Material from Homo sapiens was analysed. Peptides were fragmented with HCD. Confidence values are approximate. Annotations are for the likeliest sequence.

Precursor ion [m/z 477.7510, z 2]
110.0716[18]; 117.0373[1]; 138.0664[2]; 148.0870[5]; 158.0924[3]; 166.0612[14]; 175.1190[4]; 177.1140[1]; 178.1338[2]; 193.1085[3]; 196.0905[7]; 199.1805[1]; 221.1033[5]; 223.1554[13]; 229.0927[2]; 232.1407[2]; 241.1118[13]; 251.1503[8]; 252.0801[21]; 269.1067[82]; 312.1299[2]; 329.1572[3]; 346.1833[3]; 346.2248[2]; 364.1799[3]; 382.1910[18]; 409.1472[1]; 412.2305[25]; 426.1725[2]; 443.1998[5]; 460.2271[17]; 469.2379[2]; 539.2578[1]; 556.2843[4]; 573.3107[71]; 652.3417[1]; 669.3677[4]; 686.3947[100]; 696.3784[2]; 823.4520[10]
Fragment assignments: 175.1190 [y1 +R], 232.1407 [y2 +G], 346.1833 [y3 +N], 460.2271 [y4 +N], 573.3107 [y5 +L], 686.3947 [y6 +I], 823.4520 [y7 +H], 412.2305 [y7(2+)], 269.1067 [b2 +MH], 382.1910 [b3 +I], 158.0924 [y1-NH3], 329.1572 [y3-NH3], 443.1998 [y4-NH3], 556.2843 [y5-NH3], 669.3677 [y6-NH3], 364.1799 [b3-H2O], 241.1118 [a2], 469.2379 [precursor-NH3(2+)], 223.1554 [int HI-CO], 229.0927 [int NN], 251.1503 [int HI], 110.0716 [imm(H)]
First choice: MHILNNGR
Estimated probability: 99%
Elemental formula: C39H67N15O11S
Share of listed intensity explained: 85%
Protein: Very long-chain specific acyl-CoA dehydrogenase, mitochondrial (ACADVL, P49748)
Location: 334-341
Protein's organism: Homo sapiens
Neutral mass: 953.487 Da